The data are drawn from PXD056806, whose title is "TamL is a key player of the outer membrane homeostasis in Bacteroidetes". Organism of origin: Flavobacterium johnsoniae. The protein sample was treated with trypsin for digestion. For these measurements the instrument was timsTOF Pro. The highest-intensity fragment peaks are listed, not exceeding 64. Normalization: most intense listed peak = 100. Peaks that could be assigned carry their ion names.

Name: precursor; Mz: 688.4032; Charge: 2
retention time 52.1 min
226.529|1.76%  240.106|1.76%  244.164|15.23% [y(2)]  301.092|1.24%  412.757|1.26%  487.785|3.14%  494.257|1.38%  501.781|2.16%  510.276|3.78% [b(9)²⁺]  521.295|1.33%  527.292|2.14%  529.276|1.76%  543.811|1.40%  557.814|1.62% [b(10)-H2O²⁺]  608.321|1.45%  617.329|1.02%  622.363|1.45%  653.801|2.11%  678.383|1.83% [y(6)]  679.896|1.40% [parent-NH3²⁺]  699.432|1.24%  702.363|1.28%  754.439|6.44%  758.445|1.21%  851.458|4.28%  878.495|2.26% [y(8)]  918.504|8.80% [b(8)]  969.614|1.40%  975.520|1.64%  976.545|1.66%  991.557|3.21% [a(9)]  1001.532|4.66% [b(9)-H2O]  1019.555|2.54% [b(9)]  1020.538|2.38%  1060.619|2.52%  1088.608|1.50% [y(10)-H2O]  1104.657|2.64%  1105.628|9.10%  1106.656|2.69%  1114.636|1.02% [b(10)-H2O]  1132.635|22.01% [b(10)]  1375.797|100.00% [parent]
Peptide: LREVSLGYTIPK
Conf.: 90%
Modified residues: none
Formula: C63H106N16O18
Calculated mass: 1374.7871 Da
Error: +3.4 ppm
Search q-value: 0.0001
Protein match: TonB-linked outer membrane protein, SusC/RagA family (SAMN05444388_10231, A0A1M5IDF3)
Measured neutral mass: 1374.792 Da